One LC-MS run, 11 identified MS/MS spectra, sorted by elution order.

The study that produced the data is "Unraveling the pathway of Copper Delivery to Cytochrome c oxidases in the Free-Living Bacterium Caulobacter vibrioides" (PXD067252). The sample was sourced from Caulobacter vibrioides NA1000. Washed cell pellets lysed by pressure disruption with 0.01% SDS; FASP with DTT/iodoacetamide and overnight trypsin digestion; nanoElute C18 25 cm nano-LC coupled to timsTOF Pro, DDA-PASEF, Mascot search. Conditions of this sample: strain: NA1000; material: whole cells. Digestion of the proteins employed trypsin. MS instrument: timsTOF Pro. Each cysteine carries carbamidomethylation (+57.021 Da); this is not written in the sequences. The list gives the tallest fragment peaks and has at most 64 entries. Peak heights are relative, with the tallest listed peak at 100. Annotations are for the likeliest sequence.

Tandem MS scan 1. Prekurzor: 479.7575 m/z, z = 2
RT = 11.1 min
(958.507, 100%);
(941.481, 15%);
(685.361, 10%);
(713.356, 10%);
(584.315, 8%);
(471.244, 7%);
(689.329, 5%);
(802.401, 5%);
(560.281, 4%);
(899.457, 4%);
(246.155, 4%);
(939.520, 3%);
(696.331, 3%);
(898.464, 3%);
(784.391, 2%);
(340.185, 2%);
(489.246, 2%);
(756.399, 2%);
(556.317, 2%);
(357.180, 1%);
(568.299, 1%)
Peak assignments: 246.16: y2, 489.25: y4, 560.28: y5, 689.33: y6, 802.40: y7, 584.32: b5, 713.36: b6, 357.18: b6^2, 784.39: b7, 696.33: b6-NH3, 556.32: a5, 685.36: a6, 756.40: a7, 471.24: p-NH3^2, 958.51: p
Candidates, best first:
1. RIEANEAR: 99%
Modifications: none | Formula: C38H67N15O14 | Explained intensity: 86% | Bonds covered: 7 of 7 | Order taken from the database: none

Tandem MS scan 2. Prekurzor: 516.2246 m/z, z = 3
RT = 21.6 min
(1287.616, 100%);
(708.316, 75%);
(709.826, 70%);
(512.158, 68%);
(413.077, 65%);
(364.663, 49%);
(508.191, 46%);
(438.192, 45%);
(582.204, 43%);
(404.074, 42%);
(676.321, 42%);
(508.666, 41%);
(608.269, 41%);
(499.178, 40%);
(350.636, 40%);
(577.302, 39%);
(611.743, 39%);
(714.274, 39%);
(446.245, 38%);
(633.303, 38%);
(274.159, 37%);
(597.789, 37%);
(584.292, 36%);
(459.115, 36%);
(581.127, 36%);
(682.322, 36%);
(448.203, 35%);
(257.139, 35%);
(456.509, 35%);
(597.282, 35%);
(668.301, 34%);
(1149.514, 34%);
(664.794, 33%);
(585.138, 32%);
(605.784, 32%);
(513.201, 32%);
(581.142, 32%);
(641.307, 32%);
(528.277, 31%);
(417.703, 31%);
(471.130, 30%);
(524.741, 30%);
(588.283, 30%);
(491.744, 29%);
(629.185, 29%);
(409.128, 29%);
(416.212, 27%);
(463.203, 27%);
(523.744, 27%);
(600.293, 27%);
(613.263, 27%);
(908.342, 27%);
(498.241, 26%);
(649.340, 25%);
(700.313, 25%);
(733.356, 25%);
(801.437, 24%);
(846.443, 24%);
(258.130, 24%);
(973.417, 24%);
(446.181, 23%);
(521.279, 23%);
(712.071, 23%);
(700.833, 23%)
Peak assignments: 584.29: y4, 641.31: y5, 973.42: y8, 664.79: y11^2, 708.32: y12^2, 613.26: b6-H2O
Candidates, best first:
1. MSAFHGQM[+15.9949]GM[+15.9949]YVR: 90%
Modifications: oxidation on M8 and oxidation on M10 | Formula: C65H99N19O19S3 | Explained intensity: 10% | Bonds covered: 5 of 12 | Order taken from the database: A3-H5, G6-M8, M10-R13

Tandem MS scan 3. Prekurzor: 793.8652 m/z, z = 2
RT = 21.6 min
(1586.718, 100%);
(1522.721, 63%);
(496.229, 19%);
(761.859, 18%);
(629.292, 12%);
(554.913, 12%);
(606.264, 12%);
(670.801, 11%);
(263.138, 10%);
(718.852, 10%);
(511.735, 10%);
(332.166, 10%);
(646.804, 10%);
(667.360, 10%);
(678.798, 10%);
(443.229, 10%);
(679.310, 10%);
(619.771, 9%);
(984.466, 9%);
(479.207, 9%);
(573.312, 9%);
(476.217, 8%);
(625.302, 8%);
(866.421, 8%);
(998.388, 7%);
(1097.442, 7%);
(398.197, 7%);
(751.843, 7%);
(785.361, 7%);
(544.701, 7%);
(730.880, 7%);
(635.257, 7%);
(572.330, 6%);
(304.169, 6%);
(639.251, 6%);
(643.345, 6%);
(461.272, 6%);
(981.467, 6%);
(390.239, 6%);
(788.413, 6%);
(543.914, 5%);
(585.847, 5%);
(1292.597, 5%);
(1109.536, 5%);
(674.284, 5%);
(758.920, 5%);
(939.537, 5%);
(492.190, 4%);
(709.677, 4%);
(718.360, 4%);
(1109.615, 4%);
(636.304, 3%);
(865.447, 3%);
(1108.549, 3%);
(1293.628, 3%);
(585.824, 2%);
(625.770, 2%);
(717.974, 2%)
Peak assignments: 390.24: y3, 461.27: y4, 718.36: y6, 865.45: y7, 678.80: y11^2, 332.17: b3, 479.21: b4, 998.39: b8, 619.77: y10-NH3^2, 304.17: a3, 785.36: p-NH3^2, 1586.72: p
Candidates, best first:
1. MVTM[+15.9949]QDFEQAKDK: 85%
2. another sequence or form: 15%
Modifications: oxidation on M4 | Formula: C66H107N17O24S2 | Explained intensity: 31% | Bonds covered: 8 of 12 | Order taken from the database: M1-V2, Q5-D6, K11-K13

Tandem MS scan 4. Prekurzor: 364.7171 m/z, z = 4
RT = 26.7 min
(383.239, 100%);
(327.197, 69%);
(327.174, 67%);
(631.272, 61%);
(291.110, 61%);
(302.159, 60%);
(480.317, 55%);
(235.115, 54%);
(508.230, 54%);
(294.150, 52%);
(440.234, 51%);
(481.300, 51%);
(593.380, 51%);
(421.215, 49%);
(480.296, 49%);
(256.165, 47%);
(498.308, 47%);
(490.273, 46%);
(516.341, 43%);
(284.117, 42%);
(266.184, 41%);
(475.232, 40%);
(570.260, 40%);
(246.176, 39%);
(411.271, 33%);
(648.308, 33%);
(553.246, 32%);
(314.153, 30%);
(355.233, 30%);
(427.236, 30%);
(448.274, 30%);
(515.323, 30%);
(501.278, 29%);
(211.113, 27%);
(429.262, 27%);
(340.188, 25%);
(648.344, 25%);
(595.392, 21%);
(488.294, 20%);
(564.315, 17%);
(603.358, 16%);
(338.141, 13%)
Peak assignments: 246.18: y2, 383.24: y3, 480.30: y4, 593.38: y5
Candidates, best first:
1. VTHAQNLVLPHVK: 90%
Modifications: none | Formula: C66H110N20O17 | Explained intensity: 14% | Bonds covered: 4 of 12 | Order taken from the database: V1-V8, V12-K13

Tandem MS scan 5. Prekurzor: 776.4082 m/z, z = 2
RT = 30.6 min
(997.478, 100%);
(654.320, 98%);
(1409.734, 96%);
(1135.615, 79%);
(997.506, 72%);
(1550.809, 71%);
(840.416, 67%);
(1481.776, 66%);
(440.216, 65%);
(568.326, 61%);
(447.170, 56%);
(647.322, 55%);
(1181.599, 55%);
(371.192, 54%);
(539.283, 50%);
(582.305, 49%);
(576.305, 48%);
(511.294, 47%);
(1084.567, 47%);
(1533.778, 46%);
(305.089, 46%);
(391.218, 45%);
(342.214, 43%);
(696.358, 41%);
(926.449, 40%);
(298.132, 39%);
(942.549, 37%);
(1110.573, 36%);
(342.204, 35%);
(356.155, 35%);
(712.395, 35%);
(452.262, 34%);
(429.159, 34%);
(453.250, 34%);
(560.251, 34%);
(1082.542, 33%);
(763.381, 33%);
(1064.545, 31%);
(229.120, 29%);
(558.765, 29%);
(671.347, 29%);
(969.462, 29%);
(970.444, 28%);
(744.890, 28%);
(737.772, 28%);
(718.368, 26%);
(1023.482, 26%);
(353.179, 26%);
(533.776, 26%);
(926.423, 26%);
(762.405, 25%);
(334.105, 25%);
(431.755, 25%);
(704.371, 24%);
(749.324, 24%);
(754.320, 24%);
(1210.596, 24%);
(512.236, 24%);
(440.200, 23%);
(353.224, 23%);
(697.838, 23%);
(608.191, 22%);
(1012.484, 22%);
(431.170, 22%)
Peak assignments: 671.35: y7, 1084.57: y10, 371.19: b4, 539.28: b6, 654.32: y7-NH3, 533.78: y10-H2O^2, 582.31: y11-H2O^2, 353.18: b4-H2O
Candidates, best first:
1. LAADPAWRPDAAAAR: 90%
Modifications: none | Formula: C68H106N22O20 | Explained intensity: 15% | Bonds covered: 4 of 14 | Order taken from the database: L1-D4, W7-R8, P9-R15

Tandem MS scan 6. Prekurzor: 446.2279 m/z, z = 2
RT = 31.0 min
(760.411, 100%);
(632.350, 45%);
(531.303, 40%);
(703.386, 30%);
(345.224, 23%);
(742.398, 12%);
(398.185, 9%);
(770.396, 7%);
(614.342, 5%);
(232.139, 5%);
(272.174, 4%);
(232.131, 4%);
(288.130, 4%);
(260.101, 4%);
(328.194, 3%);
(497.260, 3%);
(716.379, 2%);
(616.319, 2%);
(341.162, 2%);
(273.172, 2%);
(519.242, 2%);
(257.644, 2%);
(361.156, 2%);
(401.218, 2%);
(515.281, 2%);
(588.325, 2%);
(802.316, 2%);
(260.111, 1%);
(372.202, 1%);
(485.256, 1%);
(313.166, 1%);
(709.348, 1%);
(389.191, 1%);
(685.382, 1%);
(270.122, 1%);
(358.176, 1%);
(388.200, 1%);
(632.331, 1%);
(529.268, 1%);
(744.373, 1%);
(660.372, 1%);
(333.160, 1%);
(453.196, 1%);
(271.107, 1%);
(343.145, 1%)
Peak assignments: 232.14: y2, 345.22: y3, 531.30: y4, 632.35: y5, 703.39: y6, 760.41: y7, 260.11: b3, 361.16: b4, 328.19: y3-NH3, 257.64: y4-NH3^2, 614.34: y5-H2O, 685.38: y6-H2O, 742.40: y7-H2O, 372.20: y7-NH3^2, 343.15: b4-H2O, 333.16: a4, 401.22: int(TWL)
Candidates, best first:
1. MGATWLGR: 99%
Modifications: none | Formula: C39H62N12O10S | Explained intensity: 81% | Bonds covered: 6 of 7 | Order taken from the database: G7-R8

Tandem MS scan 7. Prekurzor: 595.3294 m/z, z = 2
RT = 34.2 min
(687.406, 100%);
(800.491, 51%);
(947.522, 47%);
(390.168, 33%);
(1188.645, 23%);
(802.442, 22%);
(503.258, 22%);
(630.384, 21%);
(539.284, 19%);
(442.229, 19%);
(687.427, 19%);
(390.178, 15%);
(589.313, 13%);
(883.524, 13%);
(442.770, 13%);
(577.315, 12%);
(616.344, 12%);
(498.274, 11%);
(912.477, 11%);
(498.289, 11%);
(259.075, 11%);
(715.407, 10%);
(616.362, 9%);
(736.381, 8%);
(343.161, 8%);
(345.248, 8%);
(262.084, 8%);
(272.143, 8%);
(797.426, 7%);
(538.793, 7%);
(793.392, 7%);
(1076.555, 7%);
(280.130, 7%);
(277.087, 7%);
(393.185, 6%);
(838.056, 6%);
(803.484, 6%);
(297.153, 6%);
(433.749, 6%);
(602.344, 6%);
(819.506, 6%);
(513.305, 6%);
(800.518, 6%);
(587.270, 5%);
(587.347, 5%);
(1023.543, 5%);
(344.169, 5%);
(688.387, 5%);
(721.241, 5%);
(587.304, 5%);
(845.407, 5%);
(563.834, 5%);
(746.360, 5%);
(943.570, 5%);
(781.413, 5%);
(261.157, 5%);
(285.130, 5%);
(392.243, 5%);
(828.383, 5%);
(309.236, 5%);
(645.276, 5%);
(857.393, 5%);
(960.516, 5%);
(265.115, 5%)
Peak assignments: 345.25: y3, 630.38: y6, 687.41: y7, 800.49: y8, 947.52: y9, 1076.56: y10, 538.79: y10^2, 390.17: b3, 503.26: b4, 845.41: b8, 883.52: y9-CH4SO, 781.41: b8-CH4SO, 343.16: int(LGGD)
Candidates, best first:
1. IEM[+15.9949]LGGDLVVK: 99%
Modifications: oxidation on M3 | Formula: C52H92N12O17S | Explained intensity: 43% | Bonds covered: 6 of 10 | Order taken from the database: G6-L8, V9-K11

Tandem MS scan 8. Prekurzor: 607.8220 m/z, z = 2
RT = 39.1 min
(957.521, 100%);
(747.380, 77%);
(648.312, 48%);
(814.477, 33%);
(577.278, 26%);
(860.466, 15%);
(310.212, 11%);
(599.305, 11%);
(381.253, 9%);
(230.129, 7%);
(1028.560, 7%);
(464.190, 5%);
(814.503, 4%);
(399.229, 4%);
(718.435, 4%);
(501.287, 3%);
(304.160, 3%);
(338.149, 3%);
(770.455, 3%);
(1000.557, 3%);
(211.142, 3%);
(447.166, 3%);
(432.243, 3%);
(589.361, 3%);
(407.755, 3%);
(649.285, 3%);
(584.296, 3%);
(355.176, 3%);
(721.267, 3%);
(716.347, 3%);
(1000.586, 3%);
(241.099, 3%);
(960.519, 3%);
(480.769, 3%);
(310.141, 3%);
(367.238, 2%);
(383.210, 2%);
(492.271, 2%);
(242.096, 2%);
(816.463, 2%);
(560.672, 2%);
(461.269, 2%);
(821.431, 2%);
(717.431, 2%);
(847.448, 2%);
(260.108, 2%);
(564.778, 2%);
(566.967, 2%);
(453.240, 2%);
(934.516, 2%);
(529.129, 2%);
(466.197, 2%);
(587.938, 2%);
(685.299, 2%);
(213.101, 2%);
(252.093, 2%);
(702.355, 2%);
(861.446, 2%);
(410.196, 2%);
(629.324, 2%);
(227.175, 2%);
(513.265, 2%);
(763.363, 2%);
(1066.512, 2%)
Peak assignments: 304.16: y2, 464.19: y3, 577.28: y4, 648.31: y5, 747.38: y6, 860.47: y7, 957.52: y8, 1028.56: y9, 355.18: b3, 447.17: y3-NH3, 230.13: a2, 599.31: p-NH3^2, 211.14: int(PI), 310.21: int(PIV)
Candidates, best first:
1. WAPIVALCER: 99%
Modifications: only the fixed ones | Formula: C55H87N15O14S | Explained intensity: 67% | Bonds covered: 8 of 9 | Order taken from the database: E9-R10

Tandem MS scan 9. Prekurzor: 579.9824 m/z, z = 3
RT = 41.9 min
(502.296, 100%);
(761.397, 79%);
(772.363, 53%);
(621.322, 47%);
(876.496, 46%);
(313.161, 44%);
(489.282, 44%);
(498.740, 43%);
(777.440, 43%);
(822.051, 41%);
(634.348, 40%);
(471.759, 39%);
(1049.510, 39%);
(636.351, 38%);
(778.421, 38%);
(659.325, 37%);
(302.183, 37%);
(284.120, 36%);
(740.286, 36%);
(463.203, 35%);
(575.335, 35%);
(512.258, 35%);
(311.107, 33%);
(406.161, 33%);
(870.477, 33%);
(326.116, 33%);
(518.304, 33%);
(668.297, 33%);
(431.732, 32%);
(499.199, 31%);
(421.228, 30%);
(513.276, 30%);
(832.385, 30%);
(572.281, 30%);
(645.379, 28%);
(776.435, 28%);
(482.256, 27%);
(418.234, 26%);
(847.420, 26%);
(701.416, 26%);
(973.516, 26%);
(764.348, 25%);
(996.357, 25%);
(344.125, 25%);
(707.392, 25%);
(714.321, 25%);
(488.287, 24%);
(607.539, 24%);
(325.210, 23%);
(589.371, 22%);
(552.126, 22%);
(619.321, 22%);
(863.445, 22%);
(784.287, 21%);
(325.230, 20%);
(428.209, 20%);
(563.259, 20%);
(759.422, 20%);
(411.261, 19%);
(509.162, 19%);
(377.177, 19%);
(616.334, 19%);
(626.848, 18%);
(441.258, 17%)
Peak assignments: 502.30: y4, 761.40: y6, 431.73: y7^2, 777.44: b8, 876.50: b9, 489.28: b10^2, 759.42: b8-H2O
Candidates, best first:
1. LHVEGLGAVTQMVLDR: 90%
Modifications: none | Formula: C75H128N22O23S | Explained intensity: 18% | Bonds covered: 4 of 15 | Order taken from the database: L1-A8, Q11-M12, V13-R16

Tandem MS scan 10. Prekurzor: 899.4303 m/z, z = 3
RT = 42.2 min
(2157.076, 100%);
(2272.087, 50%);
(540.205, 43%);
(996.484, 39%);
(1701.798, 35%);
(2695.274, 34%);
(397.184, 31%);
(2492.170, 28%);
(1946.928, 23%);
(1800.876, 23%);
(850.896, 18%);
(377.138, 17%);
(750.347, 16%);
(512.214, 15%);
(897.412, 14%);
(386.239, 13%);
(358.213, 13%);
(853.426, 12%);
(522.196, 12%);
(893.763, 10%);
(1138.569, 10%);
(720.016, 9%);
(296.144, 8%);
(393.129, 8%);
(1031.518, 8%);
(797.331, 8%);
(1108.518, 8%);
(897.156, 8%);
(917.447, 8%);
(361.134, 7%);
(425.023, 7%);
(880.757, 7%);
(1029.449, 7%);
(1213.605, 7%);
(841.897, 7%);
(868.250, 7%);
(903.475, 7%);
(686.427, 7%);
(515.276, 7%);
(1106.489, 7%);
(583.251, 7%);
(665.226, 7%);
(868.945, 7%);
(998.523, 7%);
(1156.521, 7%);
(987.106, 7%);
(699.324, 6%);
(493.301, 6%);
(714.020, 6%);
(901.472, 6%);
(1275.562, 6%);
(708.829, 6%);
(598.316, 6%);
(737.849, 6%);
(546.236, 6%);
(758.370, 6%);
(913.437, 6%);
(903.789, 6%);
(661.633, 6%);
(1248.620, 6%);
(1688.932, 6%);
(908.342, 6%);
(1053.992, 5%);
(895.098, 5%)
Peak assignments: 386.24: y4, 515.28: y5, 737.85: y14^2, 850.90: y16^2, 1946.93: y18, 2157.08: y20, 2272.09: y21, 2492.17: y23, 540.21: b5, 750.35: b7, 897.41: b8, 996.48: b9, 708.83: b13^2, 1701.80: b16, 1275.56: b24^2, 598.32: y6-CH4SO, 841.90: y16-H2O^2, 522.20: b5-H2O, 512.21: a5, 893.76: p-NH3^3, 358.21: int(PIF)
Candidates, best first:
1. GFGYDPIFVPEGHALTFGEM[+15.9949]EPAAK: 99%
Modifications: oxidation on M20 | Formula: C125H178N28O37S | Explained intensity: 55% | Bonds covered: 12 of 24 | Order taken from the database: G1-F2, G3-Y4, P6-I7, P10-E11, G12-H13, A14-T16, F17-M20, P22-A24

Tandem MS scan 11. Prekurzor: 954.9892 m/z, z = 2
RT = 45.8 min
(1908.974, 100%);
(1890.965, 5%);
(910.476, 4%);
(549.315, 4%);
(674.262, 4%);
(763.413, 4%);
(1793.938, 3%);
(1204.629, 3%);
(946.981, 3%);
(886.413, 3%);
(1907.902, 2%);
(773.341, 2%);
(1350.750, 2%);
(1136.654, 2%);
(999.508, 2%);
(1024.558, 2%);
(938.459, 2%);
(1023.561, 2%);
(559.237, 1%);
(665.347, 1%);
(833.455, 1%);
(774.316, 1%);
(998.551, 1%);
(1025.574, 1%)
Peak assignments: 549.32: y4, 763.41: y6, 910.48: y7, 1023.56: y8, 1136.65: y9, 1350.75: y11, 1793.94: y15, 559.24: b5, 674.26: b6, 773.34: b7, 886.41: b8, 999.51: b9, 1908.97: p, 1024.56: y8+i
Candidates, best first:
1. DEEGKDVLLFVDNIFR: 99%
Modifications: none | Formula: C86H133N21O28 | Explained intensity: 87% | Bonds covered: 8 of 15 | Order taken from the database: E2-K5, V11-D12, N13-R16